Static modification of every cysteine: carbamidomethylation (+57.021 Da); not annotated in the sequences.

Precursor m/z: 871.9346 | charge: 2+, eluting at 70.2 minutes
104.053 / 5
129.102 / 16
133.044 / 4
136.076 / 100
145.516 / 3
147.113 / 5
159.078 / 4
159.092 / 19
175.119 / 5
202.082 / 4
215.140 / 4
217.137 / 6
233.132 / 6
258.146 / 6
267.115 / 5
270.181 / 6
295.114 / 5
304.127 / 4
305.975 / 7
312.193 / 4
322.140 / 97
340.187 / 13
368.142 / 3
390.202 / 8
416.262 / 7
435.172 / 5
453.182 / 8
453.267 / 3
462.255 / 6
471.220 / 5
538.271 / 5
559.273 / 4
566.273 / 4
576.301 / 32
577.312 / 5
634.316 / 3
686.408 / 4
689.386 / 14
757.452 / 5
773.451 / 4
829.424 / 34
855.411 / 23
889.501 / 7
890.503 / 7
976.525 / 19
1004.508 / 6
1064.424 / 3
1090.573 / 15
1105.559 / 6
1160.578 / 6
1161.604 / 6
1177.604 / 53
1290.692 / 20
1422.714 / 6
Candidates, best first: {"TGYMLSNSSLINSVEK": "secure, 99%"}
Formula: C74H123N19O27S; Calculated mass: 1741.8557 Da; Precursor error: -0.6 ppm; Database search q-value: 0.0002; Protein: Histidinol-phosphate aminotransferase (hisC, Q18C70); Location: 220-235; Species: Clostridioides difficile; Precursor neutral mass: 1741.855 Da
Peak annotations:
104.053 / 5 imm(M)
129.102 / 16 y1-H2O
133.044 / 4 ?
136.076 / 100 imm(Y)
145.516 / 3 ?
147.113 / 5 y1
159.078 / 4 b2
159.092 / 19 ?
175.119 / 5 ?
202.082 / 4 internal-SN
215.140 / 4 ?
217.137 / 6 ?
233.132 / 6 ?
258.146 / 6 y2-H2O
267.115 / 5 internal-YM-CO
270.181 / 6 ?
295.114 / 5 internal-YM
304.127 / 4 b3-H2O
305.975 / 7 ?
312.193 / 4 ?
322.140 / 97 b3
340.187 / 13 ?
368.142 / 3 ?
390.202 / 8 ?
416.262 / 7 ?
435.172 / 5 b4-H2O
453.182 / 8 b4
453.267 / 3 ?
462.255 / 6 y4
471.220 / 5 ?
538.271 / 5 a5
559.273 / 4 y5-NH3
566.273 / 4 b5
576.301 / 32 y5
577.312 / 5 ?
634.316 / 3 ?
686.408 / 4 ?
689.386 / 14 y6
757.452 / 5 ?
773.451 / 4 ?
829.424 / 34 ?
855.411 / 23 ?
889.501 / 7 y8
890.503 / 7 y8 iso1
976.525 / 19 y9
1004.508 / 6 ?
1064.424 / 3 ?
1090.573 / 15 y10
1105.559 / 6 ?
1160.578 / 6 y11-NH3
1161.604 / 6 ?
1177.604 / 53 y11
1290.692 / 20 y12
1422.714 / 6 ?

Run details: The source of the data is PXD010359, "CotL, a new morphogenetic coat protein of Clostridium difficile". In terms of species, the sample is from Clostridioides difficile 630. Experimental condition: strain: 630; material: spores; extract: total spore proteins, urea 8 M. Protease for the digest: trypsin. Setup: Q Exactive HF, HCD.